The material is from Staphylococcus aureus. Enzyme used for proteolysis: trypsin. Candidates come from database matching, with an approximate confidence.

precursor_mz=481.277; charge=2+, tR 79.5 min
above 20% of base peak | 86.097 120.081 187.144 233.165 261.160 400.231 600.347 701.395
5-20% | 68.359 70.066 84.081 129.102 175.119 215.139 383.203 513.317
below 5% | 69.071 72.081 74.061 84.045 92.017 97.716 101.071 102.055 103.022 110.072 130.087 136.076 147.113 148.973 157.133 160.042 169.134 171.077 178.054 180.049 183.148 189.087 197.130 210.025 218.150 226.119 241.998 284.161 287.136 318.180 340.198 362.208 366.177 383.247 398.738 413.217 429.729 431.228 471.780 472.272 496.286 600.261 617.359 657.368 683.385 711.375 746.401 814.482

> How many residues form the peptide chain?
8 residues long.

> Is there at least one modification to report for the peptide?
None to report.

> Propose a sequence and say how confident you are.
* FITSLPQR (near certain, 99%)

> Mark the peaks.
70.07	immonium P
74.06	immonium T
84.05	immonium Q-NH3
86.10	immonium L/I
101.07	immonium Q
120.08	immonium F
171.08	internal-TS-H2O
175.12	y1
187.14	internal-IT-CO
189.09	internal-TS
197.13	internal-IT-H2O
215.14	internal-IT
226.12	internal-PQ
233.17	a2
261.16	b2
362.21	b3
383.20	y3-NH3
398.74	y7-H2O^2
400.23	y3
431.23	b4-H2O
472.27	precursor-H2O^2
496.29	y4-NH3
513.32	y4
600.35	y5
683.39	y6-H2O
701.40	y6
814.48	y7

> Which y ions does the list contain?
y1, y3, y4, y5, y6 and y7.

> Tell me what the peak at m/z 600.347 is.
m/z 600.347 is identified as y5, representing the last 5 residues (SLPQR), charge 1+.